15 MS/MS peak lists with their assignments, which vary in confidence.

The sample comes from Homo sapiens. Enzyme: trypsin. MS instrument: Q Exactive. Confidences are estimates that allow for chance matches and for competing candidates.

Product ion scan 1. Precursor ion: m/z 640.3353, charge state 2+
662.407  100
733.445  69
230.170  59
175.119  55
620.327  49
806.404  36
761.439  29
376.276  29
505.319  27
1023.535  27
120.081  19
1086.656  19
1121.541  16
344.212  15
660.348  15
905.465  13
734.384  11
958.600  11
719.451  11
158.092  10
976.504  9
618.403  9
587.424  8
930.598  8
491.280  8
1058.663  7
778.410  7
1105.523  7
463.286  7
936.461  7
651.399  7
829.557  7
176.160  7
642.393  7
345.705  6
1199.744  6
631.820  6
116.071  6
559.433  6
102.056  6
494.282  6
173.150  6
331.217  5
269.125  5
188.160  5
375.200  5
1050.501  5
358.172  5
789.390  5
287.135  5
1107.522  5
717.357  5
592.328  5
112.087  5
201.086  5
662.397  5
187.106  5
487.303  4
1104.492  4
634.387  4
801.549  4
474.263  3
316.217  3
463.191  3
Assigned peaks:
* 230.170 = intact tag
* 175.119 = y1
* 620.327 = b3
* 806.404 = b4
* 120.081 = imm(F)
* 344.212 = b1
* 660.348 = y5
* 905.465 = b5
* 158.092 = y1-NH3
* 976.504 = b6
* 491.280 = b2
* 778.410 = a4
* 463.286 = a2
* 936.461 = y7
* 631.820 = precursor-NH3++
* 102.056 = imm(E)
* 375.200 = y3
* 358.172 = y3-NH3
* 789.390 = y6
* 287.135 = y2-NH3
* 592.328 = a3
* 112.087 = imm(R-NH3)
* 474.263 = y4
* 316.217 = a1
Suggested sequence: (tmt)-NFEWVAER [near certain, 99%]
Chemical formula: C56[13C]4H87N14[15N]O16
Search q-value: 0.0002

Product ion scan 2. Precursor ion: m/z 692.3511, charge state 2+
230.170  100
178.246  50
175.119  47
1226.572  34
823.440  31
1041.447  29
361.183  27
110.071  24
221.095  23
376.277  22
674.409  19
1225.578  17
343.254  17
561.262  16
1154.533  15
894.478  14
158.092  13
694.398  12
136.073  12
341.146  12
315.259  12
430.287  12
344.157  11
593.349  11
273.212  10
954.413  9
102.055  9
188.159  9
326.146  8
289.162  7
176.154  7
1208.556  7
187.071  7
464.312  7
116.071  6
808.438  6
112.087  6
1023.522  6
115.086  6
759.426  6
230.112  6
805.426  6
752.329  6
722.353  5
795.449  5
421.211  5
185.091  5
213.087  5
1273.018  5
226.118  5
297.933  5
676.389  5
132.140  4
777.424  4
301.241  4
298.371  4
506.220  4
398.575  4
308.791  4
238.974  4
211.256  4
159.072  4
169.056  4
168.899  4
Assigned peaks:
* 230.170 = intact tag
* 175.119 = y1
* 823.440 = b5
* 1041.447 = y9
* 361.183 = y3
* 343.254 = b1
* 561.262 = y5
* 894.478 = b6
* 158.092 = y1-NH3
* 694.398 = b4
* 315.259 = a1
* 430.287 = b2
* 344.157 = y3-NH3
* 593.349 = b3
* 954.413 = y8
* 102.055 = imm(E)
* 112.087 = imm(R-NH3)
* 1023.522 = b7
* 805.426 = b5-H2O
* 795.449 = a5
* 676.389 = b4-H2O
Suggested sequence: (tmt)-LSYTEAEGER [near certain, 99%]
Chemical formula: C56[13C]4H95N14[15N]O22
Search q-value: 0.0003

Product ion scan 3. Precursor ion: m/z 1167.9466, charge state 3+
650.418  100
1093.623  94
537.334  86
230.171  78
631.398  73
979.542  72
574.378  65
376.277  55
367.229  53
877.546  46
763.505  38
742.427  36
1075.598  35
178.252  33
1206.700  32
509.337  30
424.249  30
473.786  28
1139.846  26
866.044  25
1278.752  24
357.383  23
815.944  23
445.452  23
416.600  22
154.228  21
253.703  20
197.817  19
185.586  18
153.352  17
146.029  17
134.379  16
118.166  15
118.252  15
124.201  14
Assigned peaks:
* 650.418 = b4
* 1093.623 = b8
* 537.334 = b3
* 230.171 = intact tag
* 631.398 = y4
* 979.542 = y7
* 574.378 = y3
* 376.277 = y1
* 367.229 = b1
* 877.546 = b6
* 763.505 = b5
* 742.427 = y5-NH3
* 1075.598 = b8-H2O
* 1206.700 = b9
* 509.337 = a3
* 424.249 = b2
* 473.786 = b7-H2O++
Suggested sequence: (tmt)-HGIILNSEIATNGETSDTLNNVGYQGPTK(tmt) [very likely, 90%]
Chemical formula: C145[13C]8H247N39[15N]2O52
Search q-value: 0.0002

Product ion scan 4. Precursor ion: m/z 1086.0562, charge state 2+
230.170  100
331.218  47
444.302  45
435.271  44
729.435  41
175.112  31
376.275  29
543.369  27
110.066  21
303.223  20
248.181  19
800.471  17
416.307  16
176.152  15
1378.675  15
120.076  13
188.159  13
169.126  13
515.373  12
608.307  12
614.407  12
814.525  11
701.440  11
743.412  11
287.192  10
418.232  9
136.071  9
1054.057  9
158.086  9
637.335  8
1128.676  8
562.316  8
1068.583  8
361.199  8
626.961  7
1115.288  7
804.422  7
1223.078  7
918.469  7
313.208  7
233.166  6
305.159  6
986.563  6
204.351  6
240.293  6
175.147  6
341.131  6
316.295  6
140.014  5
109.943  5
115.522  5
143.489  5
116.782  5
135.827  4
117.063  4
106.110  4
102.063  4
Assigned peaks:
* 230.170 = intact tag
* 331.218 = b1
* 444.302 = b2
* 435.271 = y3
* 729.435 = b5
* 543.369 = b3
* 303.223 = a1
* 800.471 = b6
* 416.307 = a2
* 1378.675 = y13-CH4SO
* 515.373 = a3
* 614.407 = b4
* 701.440 = a5
* 1054.057 = precursor-CH4SO++
* 637.335 = y5
* 1068.583 = b9-CH4SO
* 305.159 = y2-NH3
Suggested sequence: (tmt)-TIVADAM(ox)QGPAAYSDLFR [very likely, 90%]
Chemical formula: C93[13C]4H152N23[15N]O30S
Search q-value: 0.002

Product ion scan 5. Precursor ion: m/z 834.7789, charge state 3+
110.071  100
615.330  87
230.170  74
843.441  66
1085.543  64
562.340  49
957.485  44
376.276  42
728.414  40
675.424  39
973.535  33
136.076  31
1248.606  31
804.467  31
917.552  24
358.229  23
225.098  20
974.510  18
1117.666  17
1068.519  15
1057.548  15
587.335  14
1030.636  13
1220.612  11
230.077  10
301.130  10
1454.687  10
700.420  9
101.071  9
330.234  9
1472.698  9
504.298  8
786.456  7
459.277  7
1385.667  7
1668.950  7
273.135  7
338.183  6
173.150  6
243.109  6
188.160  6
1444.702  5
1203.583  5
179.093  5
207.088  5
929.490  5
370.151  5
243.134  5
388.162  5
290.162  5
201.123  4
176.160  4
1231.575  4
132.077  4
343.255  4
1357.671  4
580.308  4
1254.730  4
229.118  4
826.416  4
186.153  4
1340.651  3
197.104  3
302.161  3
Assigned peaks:
* 110.071 = imm(H)
* 615.330 = b3
* 230.170 = intact tag
* 843.441 = b5
* 1085.543 = b7
* 562.340 = y3
* 957.485 = b6
* 376.276 = y1
* 728.414 = b4
* 675.424 = y4
* 136.076 = imm(Y)
* 1248.606 = b8
* 804.467 = y5
* 917.552 = y6
* 358.229 = b1
* 225.098 = internal-HS
* 1117.666 = y8
* 1068.519 = b7-NH3
* 1057.548 = a7
* 587.335 = a3
* 1030.636 = y7
* 1220.612 = a8
* 230.077 = internal-DN
* 301.130 = internal-YH
* 1454.687 = b10-H2O
* 700.420 = a4
* 101.071 = imm(Q)
* 330.234 = a1
* 1472.698 = b10
* 786.456 = y5-H2O
* 459.277 = y6++
* 1385.667 = b9
* 273.135 = internal-YH-CO
* 338.183 = internal-HSL
* 243.109 = internal-NQ
* 1444.702 = a10
* 207.088 = internal-HS-H2O
* 929.490 = a6
* 370.151 = internal-YHS-H2O
* 243.134 = internal-LE
* 388.162 = internal-YHS
* 201.123 = internal-SL
* 1231.575 = b8-NH3
* 1357.671 = a9
* 1254.730 = y9
* 229.118 = internal-ID
* 826.416 = b5-NH3
* 197.104 = internal-HS-CO
Suggested sequence: (tmt)-QEQIDNQYHSLLELGEK(tmt) [near certain, 99%]
Chemical formula: C104[13C]8H178N26[15N]2O36
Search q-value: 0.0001

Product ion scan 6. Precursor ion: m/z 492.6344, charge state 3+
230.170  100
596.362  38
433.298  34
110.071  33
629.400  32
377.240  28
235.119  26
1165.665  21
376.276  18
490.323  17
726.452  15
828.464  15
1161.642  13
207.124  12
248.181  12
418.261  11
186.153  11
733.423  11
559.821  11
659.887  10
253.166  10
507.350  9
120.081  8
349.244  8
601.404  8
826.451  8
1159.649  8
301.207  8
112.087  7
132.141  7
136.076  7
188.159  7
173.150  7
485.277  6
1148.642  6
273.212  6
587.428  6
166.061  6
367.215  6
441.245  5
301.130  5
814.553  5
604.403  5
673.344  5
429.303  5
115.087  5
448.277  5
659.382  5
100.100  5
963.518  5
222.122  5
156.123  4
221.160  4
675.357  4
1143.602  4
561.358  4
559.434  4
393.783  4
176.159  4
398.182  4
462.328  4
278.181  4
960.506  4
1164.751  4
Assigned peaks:
* 230.170 = intact tag
* 596.362 = y3
* 433.298 = y2
* 110.071 = imm(H)
* 629.400 = b3-NH3
* 377.240 = b1
* 376.276 = y1
* 490.323 = b2
* 726.452 = b4-NH3
* 733.423 = y4
* 120.081 = imm(F)
* 349.244 = a1
* 112.087 = imm(R-NH3)
* 136.076 = imm(Y)
* 485.277 = y6-NH3++
* 367.215 = y4++
* 398.182 = internal-PHY
* 462.328 = a2
Suggested sequence: (tmt)-FLRPHYGK(tmt) [near certain, 99%]
Chemical formula: C65[13C]8H112N16[15N]2O14
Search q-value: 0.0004

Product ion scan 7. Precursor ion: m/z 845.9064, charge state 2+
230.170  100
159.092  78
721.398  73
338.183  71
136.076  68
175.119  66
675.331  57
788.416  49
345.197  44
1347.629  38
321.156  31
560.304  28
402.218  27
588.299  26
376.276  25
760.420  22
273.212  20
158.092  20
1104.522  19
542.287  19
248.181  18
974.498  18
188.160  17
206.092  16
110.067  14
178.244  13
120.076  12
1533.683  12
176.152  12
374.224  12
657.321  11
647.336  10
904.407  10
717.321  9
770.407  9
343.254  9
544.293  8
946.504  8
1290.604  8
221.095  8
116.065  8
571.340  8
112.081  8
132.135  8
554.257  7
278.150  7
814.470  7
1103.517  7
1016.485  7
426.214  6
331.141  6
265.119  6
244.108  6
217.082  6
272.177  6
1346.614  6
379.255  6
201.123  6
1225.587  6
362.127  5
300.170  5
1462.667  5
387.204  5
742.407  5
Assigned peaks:
* 230.170 = intact tag
* 159.092 = imm(W)
* 338.183 = y2
* 136.076 = imm(Y)
* 175.119 = y1
* 675.331 = b4
* 788.416 = b5
* 345.197 = b1
* 321.156 = y2-NH3
* 560.304 = a3
* 402.218 = b2
* 588.299 = b3
* 760.420 = a5
* 158.092 = y1-NH3
* 974.498 = b6
* 374.224 = a2
* 657.321 = b4-H2O
* 647.336 = a4
* 717.321 = y5
* 770.407 = b5-H2O
* 946.504 = a6
* 554.257 = y4
* 1103.517 = y8
* 1016.485 = y7
* 331.141 = internal-GWS
* 244.108 = internal-GW
* 217.082 = internal-SE
* 272.177 = internal-LW-CO
* 1346.614 = y10
* 201.123 = internal-SL
* 300.170 = internal-LW
* 387.204 = internal-WSL
Suggested sequence: (tmt)-DGWSLWYSEYR [near certain, 99%]
Chemical formula: C77[13C]4H108N17[15N]O22
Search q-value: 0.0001

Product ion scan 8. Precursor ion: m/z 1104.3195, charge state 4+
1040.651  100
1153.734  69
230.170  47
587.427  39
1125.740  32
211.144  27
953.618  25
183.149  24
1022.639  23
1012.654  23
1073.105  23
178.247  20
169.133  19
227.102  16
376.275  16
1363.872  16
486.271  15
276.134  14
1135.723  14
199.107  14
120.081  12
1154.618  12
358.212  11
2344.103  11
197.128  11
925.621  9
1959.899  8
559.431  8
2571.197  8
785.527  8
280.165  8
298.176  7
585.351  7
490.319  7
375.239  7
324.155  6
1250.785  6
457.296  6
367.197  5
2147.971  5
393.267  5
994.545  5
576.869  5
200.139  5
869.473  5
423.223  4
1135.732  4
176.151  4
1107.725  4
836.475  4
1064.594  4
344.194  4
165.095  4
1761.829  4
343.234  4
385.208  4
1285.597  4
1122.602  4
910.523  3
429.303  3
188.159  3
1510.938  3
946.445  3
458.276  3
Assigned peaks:
* 1040.651 = b6
* 1153.734 = b7
* 230.170 = intact tag
* 587.427 = b1
* 1125.740 = a7
* 211.144 = internal-IP
* 953.618 = b5
* 183.149 = internal-IP-CO
* 1022.639 = b6-H2O
* 1012.654 = a6
* 169.133 = internal-VP-CO
* 227.102 = internal-PE
* 376.275 = y1
* 1363.872 = b9
* 486.271 = internal-PLFQ
* 276.134 = internal-FQ
* 1135.723 = b7-H2O
* 199.107 = internal-PT
* 120.081 = imm(F)
* 358.212 = internal-PLF
* 197.128 = internal-VP
* 925.621 = a5
* 559.431 = a1
* 785.527 = b3
* 280.165 = internal-SIP-H2O
* 298.176 = internal-SIP
* 490.319 = y2
* 324.155 = internal-PEP
* 1250.785 = b8
* 367.197 = internal-PTPA
* 393.267 = b3++
* 423.223 = internal-VPEP
* 385.208 = internal-PVTS
* 1510.938 = b10
Suggested sequence: (tmt)-K(tmt)PTPASIPLFQVPEPVTSC(cam)EAYEEDRETFM(ox)NK(tmt) [toss-up, 60%]; (tmt)-K(tmt)PTPASIPLFQVPEP(ox)VTSC(cam)EAYEEDRETFMNK(tmt) [long shot, 15%]; (tmt)-K(tmt)PTPASIPLFQVP(ox)EPVTSC(cam)EAYEEDRETFMNK(tmt) [long shot, 15%]
Too few site-determining ions to place the modification firmly.

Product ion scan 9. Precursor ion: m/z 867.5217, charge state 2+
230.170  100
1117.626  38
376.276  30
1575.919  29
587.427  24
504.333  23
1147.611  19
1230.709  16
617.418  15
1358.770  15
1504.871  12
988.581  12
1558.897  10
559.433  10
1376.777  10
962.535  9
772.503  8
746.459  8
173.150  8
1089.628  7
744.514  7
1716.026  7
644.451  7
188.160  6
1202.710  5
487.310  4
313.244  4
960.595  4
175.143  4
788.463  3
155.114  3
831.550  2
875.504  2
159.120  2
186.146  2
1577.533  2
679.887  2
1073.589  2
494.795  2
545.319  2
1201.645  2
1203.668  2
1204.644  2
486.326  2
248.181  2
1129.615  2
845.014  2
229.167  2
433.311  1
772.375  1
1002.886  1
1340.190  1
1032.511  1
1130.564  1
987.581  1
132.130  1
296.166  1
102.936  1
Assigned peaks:
* 230.170 = intact tag
* 1117.626 = b6
* 376.276 = y1
* 587.427 = b1
* 504.333 = y2
* 1147.611 = y8
* 1230.709 = b7
* 617.418 = y3
* 1358.770 = b8
* 988.581 = b5
* 559.433 = a1
* 962.535 = y6
* 772.503 = b3
* 746.459 = y4
* 1089.628 = a6
* 744.514 = a3
* 644.451 = b2
* 1202.710 = a7
* 487.310 = y2-NH3
* 875.504 = y5
* 679.887 = b8++
* 494.795 = b5++
* 486.326 = y2-H2O
* 1129.615 = y8-H2O
Suggested sequence: (tmt)-K(tmt)GQSEEIQK(tmt) [near certain, 99%]
Chemical formula: C67[13C]12H135N16[15N]3O23
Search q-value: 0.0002

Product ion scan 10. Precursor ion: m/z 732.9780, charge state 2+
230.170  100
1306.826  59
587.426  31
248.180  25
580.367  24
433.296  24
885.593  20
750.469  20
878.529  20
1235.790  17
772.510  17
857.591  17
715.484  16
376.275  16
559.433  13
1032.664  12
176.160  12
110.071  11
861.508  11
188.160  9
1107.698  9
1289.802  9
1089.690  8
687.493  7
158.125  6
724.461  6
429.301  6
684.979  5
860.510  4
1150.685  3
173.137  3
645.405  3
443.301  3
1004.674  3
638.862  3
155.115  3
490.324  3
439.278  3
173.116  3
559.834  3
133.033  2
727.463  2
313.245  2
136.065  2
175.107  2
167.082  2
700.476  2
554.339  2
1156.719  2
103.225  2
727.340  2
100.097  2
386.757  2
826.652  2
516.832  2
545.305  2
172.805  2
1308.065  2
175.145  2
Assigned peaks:
* 230.170 = intact tag
* 587.426 = b1
* 580.367 = y3
* 433.296 = y2
* 885.593 = b4
* 750.469 = y5
* 878.529 = y6
* 772.510 = b3
* 857.591 = a4
* 715.484 = b2
* 376.275 = y1
* 559.433 = a1
* 1032.664 = b5
* 861.508 = y6-NH3
* 1089.690 = b6
* 687.493 = a2
* 724.461 = precursor-NH3++
* 443.301 = b4++
* 516.832 = b5++
Suggested sequence: (tmt)-K(tmt)QGIFGK(tmt) [near certain, 99%]
Chemical formula: C60[13C]12H120N13[15N]3O15
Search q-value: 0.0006

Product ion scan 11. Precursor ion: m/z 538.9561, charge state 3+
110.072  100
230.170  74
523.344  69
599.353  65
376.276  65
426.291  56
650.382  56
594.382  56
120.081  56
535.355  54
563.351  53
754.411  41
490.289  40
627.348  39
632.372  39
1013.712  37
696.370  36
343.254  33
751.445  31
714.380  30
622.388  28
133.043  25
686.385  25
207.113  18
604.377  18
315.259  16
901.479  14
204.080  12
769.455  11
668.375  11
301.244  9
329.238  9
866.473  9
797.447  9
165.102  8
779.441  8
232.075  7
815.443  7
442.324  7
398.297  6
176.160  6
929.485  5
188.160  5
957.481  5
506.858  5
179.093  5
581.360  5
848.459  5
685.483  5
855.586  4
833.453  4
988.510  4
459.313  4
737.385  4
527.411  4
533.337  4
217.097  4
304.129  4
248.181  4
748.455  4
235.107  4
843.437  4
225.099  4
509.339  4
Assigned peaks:
* 110.072 = imm(H)
* 230.170 = intact tag
* 523.344 = y2
* 599.353 = a3
* 376.276 = y1
* 426.291 = b2-CH4SO
* 650.382 = b4-CH4SO
* 594.382 = y3
* 120.081 = imm(F)
* 563.351 = b3-CH4SO
* 754.411 = y4
* 490.289 = b2
* 627.348 = b3
* 696.370 = b4-H2O
* 343.254 = b1
* 714.380 = b4
* 133.043 = imm(C(cam))
* 686.385 = a4
* 207.113 = internal-SF-CO
* 315.259 = a1
* 901.479 = y5
* 204.080 = internal-C(cam)A-CO
* 797.447 = b5-CH4SO
* 232.075 = internal-C(cam)A
* 957.481 = b6-CH4SO
* 988.510 = y6
* 737.385 = y4-NH3
* 217.097 = internal-SF-H2O
* 235.107 = internal-SF
* 843.437 = b5-H2O
* 225.099 = internal-HS
Suggested sequence: (tmt)-LM(ox)HSFC(cam)AFK(tmt) [near certain, 99%]
Chemical formula: C68[13C]8H117N15[15N]2O17S2
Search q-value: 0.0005

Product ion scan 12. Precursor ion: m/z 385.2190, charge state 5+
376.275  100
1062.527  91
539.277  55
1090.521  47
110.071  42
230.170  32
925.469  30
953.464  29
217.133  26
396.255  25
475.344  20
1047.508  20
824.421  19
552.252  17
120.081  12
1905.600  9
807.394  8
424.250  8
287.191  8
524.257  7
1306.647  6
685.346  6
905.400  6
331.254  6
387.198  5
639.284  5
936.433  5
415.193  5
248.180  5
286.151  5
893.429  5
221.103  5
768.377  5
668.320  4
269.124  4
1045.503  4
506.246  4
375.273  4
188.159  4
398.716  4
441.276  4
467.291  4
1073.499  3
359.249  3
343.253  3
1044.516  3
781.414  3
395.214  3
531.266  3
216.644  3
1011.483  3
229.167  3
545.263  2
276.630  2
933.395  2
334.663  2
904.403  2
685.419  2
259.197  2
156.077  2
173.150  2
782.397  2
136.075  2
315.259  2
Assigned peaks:
* 376.275 = y1
* 1062.527 = a7
* 539.277 = b3
* 1090.521 = b7
* 110.071 = imm(H)
* 230.170 = intact tag
* 925.469 = a6
* 953.464 = b6
* 396.255 = a2
* 475.344 = y2
* 824.421 = b5
* 552.252 = internal-EREH
* 120.081 = imm(F)
* 807.394 = b5-NH3
* 424.250 = b2
* 287.191 = b1
* 936.433 = b6-NH3
* 415.193 = internal-ERE
* 286.151 = internal-ER
* 668.320 = b4
* 1073.499 = b7-NH3
* 359.249 = y1-NH3
* 334.663 = b4++
* 259.197 = a1
Suggested sequence: (tmt)-GHDEREHPFLVK(tmt) [near certain, 99%]
Chemical formula: C81[13C]8H138N22[15N]2O23
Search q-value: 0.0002

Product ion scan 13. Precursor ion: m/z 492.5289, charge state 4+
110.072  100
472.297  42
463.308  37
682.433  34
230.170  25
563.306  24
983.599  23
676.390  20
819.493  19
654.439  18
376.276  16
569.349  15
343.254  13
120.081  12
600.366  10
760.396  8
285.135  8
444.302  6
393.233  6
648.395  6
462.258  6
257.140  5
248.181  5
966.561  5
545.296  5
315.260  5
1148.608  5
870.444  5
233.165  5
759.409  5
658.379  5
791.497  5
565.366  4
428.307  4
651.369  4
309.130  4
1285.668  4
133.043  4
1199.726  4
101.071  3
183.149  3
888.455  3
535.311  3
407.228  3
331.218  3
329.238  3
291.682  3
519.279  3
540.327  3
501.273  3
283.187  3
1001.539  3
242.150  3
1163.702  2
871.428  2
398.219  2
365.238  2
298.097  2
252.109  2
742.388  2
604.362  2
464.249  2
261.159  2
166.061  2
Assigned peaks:
* 110.072 = imm(H)
* 472.297 = b2
* 463.308 = y2
* 682.433 = b4
* 230.170 = intact tag
* 819.493 = b5
* 654.439 = a4
* 376.276 = y1
* 569.349 = b3
* 343.254 = b1
* 120.081 = imm(F)
* 600.366 = y3
* 760.396 = y4
* 285.135 = internal-HF
* 444.302 = a2
* 257.140 = internal-HF-CO
* 966.561 = b6
* 315.260 = a1
* 1148.608 = y7
* 870.444 = y5-H2O
* 233.165 = internal-FL-CO
* 791.497 = a5
* 1285.668 = y8
* 133.043 = imm(C(cam))
* 101.071 = imm(Q)
* 888.455 = y5
* 291.682 = y3-H2O++
* 540.327 = b7++
* 501.273 = y6++
* 1001.539 = y6
* 242.150 = internal-LQ
* 871.428 = y5-NH3
* 398.219 = internal-LHF
* 298.097 = internal-C(cam)H
* 742.388 = y4-H2O
* 261.159 = internal-FL
Suggested sequence: (tmt)-LEPLHFLQC(cam)HSK(tmt) [near certain, 99%]
Chemical formula: C84[13C]8H145N21[15N]2O22S
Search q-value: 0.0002

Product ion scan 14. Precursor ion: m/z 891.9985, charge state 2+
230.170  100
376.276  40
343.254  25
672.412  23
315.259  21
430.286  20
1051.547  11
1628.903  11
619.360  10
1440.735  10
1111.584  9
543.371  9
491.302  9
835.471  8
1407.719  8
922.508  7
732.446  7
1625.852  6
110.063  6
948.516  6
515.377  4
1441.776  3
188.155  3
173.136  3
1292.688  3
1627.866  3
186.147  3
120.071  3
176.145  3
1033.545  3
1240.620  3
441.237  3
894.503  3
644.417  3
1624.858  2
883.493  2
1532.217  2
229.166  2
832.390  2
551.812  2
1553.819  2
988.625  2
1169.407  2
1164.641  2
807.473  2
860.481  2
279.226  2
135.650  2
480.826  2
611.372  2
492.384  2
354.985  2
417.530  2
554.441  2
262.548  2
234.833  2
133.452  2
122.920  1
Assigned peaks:
* 230.170 = intact tag
* 376.276 = y1
* 343.254 = b1
* 672.412 = b4
* 315.259 = a1
* 430.286 = b2
* 1051.547 = b7
* 619.360 = y3
* 1440.735 = y10
* 1111.584 = y7
* 543.371 = b3
* 491.302 = y2
* 835.471 = b5
* 1407.719 = b10
* 922.508 = b6
* 732.446 = y4
* 948.516 = y6
* 515.377 = a3
* 1292.688 = b9
* 1033.545 = b7-H2O
* 1240.620 = y8
* 644.417 = a4
* 883.493 = precursor-NH3++
* 1164.641 = b8
Suggested sequence: (tmt)-ISLEYSELQDK(tmt) [near certain, 99%]
Chemical formula: C74[13C]8H133N15[15N]2O26
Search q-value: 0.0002

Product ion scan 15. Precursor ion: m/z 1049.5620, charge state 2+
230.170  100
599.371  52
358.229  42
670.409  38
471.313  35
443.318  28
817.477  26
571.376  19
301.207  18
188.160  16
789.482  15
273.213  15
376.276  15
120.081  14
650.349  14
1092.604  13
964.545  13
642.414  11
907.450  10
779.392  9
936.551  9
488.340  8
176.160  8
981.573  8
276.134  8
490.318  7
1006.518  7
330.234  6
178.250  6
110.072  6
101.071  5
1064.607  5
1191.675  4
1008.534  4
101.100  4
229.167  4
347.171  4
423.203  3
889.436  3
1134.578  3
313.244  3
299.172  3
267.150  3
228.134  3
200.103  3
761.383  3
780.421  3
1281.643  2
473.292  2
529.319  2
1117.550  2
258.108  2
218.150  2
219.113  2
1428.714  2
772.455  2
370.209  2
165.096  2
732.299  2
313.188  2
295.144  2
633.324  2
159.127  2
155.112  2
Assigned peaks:
* 230.170 = intact tag
* 599.371 = b4
* 358.229 = b2
* 670.409 = b5
* 471.313 = b3
* 443.318 = a3
* 817.477 = b6
* 571.376 = a4
* 301.207 = b1
* 789.482 = a6
* 273.213 = a1
* 376.276 = y1
* 120.081 = imm(F)
* 650.349 = y3
* 1092.604 = b8
* 964.545 = b7
* 642.414 = a5
* 907.450 = y5
* 779.392 = y4
* 936.551 = a7
* 276.134 = internal-FQ
* 490.318 = y2
* 1006.518 = y6
* 330.234 = a2
* 101.071 = imm(Q)
* 1064.607 = a8
* 1191.675 = b9
* 347.171 = internal-QAF
* 423.203 = internal-FFQ
* 889.436 = y5-H2O
* 1134.578 = y7
* 299.172 = internal-GLQ
* 267.150 = internal-FF-CO
* 228.134 = internal-QV
* 200.103 = internal-QA
* 761.383 = y4-H2O
* 1281.643 = y8
* 473.292 = y2-NH3
* 1117.550 = y7-NH3
* 258.108 = internal-QE
* 219.113 = internal-AF
* 1428.714 = y9
* 370.209 = internal-GLQA
* 313.188 = internal-LQA
* 295.144 = internal-FF
* 633.324 = y3-NH3
Suggested sequence: (tmt)-AGLQAFFQVQEC(cam)NK(tmt) [near certain, 99%]
Chemical formula: C88[13C]8H150N22[15N]2O26S
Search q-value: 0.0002